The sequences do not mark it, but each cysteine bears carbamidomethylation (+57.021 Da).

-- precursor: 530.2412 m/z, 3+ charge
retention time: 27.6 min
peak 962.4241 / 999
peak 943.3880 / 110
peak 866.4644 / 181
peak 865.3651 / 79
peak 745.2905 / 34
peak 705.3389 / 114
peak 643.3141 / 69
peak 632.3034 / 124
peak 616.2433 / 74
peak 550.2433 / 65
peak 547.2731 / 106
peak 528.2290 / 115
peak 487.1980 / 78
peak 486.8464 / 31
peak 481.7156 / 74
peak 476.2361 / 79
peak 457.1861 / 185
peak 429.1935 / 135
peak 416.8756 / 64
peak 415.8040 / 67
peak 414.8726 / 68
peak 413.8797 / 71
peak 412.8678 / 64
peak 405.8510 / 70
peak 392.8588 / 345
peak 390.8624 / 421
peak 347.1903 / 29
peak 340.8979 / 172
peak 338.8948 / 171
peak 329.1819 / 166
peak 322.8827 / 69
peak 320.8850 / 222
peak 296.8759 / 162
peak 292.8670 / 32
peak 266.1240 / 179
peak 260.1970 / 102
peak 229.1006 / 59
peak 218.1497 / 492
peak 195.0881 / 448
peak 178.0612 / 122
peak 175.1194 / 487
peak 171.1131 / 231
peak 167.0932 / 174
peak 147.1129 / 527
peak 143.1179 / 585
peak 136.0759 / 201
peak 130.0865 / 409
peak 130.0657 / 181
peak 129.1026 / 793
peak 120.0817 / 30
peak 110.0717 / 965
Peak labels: 147.11 [y1 +K]; 218.15 [y2 +A]; 347.19 [y3 +E]; 476.24 [y4 +E]; 547.27 [y5 +A]; 705.34 [y7 +SA]; 865.37 [y8 +C]; 962.42 [y9 +P]; 481.72 [y9 2+]; 550.24 [y10 2+ +H]; 171.11 [b2 +VA]; 129.10 [y1-H2O]; 130.09 [y1-NH3]; 329.18 [y3-H2O]; 143.12 [a2]; 457.19 [internal STMH]; 487.20 [internal PCSAA]; 616.24 [internal PCSAAE]; 110.07 [Imm-H]
Sequence: VASTMHPCSAAEEAK (very high)
Mods: only the fixed ones; Monoisotopic mass: 1587.7021 Da; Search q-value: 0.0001; Order not shown by the fragments: V1-A2, S3-M5, S9-A10

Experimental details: The sample originates from Arabidopsis thaliana. Sample conditions: strain: Col-0; material: roots; treatment: naphthyl acetic acid; dose: 5 µM; time: 3 days after treatment (17 days growth); medium: 0.3x Murashige and Skoog, 1% sucrose, liquid; extract: anti-GFP co-immunoprecipitation of crosslinked microsomes. The digest was prepared with trypsin. Spectrometer: Q Exactive.